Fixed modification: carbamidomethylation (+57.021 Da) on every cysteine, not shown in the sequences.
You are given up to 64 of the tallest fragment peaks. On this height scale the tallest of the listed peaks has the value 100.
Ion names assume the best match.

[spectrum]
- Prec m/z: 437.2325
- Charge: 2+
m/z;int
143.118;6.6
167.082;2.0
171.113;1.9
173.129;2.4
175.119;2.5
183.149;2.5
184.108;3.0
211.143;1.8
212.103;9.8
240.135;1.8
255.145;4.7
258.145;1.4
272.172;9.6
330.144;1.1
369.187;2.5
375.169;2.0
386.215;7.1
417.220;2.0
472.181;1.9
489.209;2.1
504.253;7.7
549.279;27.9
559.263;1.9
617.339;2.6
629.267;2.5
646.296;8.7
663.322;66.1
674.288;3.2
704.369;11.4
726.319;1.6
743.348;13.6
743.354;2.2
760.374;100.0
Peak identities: 175.119 [y1], 183.149 [a2], 184.108 [int PN-CO], 211.143 [b2], 212.103 [int PN], 255.145 [y2-NH3], 272.172 [y2], 369.187 [y3-NH3], 375.169 [int PNY], 386.215 [y3], 489.209 [int PNYN], 549.279 [y4], 646.296 [y5-NH3], 663.322 [y5], 743.348 [y6-NH3], 760.374 [y6]
Hits:
* IPNYNPR | 99%
Formula: C39H60N12O11 | Monoisotopic mass: 872.4505 Da | Matched intensity: 83% | Backbone bonds with an ion: 6 of 6 | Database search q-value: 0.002 | Stretches of unproven order: none

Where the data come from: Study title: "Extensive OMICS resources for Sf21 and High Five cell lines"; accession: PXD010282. Species listed for the study: Spodoptera frugiperda and Trichoplusia ni. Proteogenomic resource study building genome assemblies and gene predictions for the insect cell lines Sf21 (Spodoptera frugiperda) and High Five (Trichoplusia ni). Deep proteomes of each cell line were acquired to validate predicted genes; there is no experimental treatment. Sample details: strain: High Five; material: cells; extract: tryptic peptides, high pH reversed-phase prefractionated; method: MaxQuant Andromeda peak list, HCD FTMS. The peptides come from proteins digested with trypsin. The software merged each recognised isotope cluster into one peak at charge 1.